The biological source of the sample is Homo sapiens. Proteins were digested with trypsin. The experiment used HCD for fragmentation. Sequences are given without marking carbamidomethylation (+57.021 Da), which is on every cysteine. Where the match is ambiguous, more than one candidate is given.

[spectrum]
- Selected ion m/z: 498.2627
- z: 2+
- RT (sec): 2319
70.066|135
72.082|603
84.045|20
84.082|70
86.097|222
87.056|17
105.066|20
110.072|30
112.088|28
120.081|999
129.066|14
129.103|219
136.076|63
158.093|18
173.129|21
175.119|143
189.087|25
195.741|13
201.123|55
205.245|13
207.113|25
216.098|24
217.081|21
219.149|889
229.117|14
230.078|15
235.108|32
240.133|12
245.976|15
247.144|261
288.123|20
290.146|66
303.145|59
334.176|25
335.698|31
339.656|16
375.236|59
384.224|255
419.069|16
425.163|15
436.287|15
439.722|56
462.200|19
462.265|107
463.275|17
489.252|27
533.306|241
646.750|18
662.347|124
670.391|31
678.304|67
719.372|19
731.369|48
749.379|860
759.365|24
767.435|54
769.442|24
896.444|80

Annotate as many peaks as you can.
{"y1": 175.119, "y3": 375.236, "y4": 462.265, "y5": 533.306, "y6": 662.347, "y7": 749.379, "y8": 896.444, "b2": 247.144, "b3": 334.176, "y1-17": 158.093, "y7-18": 731.369, "y8-18^2": 439.722, "a2": 219.149, "precursor-18^2": 489.252, "int SL-28": 173.129, "int SE-28": 189.087, "int SL": 201.123, "int FS-28": 207.113, "int SE": 217.081, "int FS": 235.108, "imm V": 72.082, "imm E-18": 84.045, "imm L/I": 86.097, "imm R-17": 112.088, "imm F": 120.081}

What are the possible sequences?
VFSEASSLR
ID confidence: secure, 99%

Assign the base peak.
Assignment for m/z 120.081: imm F, i.e. the immonium ion of phenylalanine.

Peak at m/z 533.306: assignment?
Peak at m/z 533.306, assigned y5: the last 5 residues (ASSLR), charge 1+.